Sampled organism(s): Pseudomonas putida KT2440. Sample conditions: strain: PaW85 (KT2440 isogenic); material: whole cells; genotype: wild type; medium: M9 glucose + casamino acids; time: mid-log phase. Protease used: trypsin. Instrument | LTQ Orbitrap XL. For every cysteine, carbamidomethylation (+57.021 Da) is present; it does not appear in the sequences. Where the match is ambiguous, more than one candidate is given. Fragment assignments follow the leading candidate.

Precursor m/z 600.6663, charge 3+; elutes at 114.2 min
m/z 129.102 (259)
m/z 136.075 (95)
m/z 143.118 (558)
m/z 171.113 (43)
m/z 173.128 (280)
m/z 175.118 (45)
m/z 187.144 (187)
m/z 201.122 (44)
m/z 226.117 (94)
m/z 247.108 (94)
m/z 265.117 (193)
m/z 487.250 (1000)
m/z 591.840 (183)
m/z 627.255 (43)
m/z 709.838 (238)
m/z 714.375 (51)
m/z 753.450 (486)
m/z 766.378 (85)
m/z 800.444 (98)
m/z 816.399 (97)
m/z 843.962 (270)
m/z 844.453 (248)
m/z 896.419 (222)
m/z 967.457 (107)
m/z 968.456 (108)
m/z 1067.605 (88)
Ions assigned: y1-H2O 129.102, internal-AV-CO 143.118, internal-AV 171.113, a2 173.128, b2 201.122, b5 487.250, y7 753.450, y15++ 800.444, y16++ 843.962, y10 1067.605
Top candidate: LSNTAFVDKAPPAVIEK
Estimated confidence: 90%
Molecular formula: C82H134N20O25
Calculated monoisotopic mass: 1798.9829 Da
Bond coverage: 5 of 16
Taxon: Pseudomonas putida
Stretches of unproven order: N3-A5, F6-V7, D8-A10, P11-K17